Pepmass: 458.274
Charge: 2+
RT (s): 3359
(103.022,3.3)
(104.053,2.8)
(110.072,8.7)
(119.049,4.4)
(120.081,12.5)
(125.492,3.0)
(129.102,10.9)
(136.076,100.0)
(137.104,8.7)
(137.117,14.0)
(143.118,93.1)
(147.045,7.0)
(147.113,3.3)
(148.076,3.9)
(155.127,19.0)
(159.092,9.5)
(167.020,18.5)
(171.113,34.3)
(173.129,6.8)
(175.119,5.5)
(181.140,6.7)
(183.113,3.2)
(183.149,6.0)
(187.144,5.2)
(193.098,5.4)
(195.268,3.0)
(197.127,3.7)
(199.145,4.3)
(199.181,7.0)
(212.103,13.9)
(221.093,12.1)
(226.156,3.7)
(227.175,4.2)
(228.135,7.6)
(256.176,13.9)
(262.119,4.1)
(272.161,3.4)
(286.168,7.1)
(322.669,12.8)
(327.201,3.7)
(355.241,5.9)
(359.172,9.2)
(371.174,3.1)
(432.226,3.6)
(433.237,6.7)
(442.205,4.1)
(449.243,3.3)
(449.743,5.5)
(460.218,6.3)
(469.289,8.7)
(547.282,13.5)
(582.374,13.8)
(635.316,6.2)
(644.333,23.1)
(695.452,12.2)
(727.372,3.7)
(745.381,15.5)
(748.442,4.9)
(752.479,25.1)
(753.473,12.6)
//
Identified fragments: immonium Y = 136.076; y7 = 752.479; y1 = 155.127; y1-H2O = 137.117; y2 = 256.176; y5 = 582.374; y6 = 695.452; b2 = 221.093; y4 = 469.289; y3 = 355.241; a2 = 193.098; internal LNV = 327.201
Interpretation: YGLLNVTK[Label:13C(6)15N(2)] - confident, 99%
Mods: a heavy SILAC label on K8; Chemical formula: C36[13C]6H70N8[15N]2O12; Calculated mass: 914.5317 Da; Matched intensity: 34%; Cleavages seen: 7 of 7; Protein match: Rho GTPase-activating protein 12 (ARHGAP12, Q8IWW6)

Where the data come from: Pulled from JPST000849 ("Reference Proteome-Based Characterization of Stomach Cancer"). The sample was sourced from Homo sapiens. Conditions of this sample: strain: SNU-1; material: cells; health: stomach cancer; fraction: fraction 7. Proteins were digested with trypsin. Instrument = Q Exactive; fragmentation = HCD.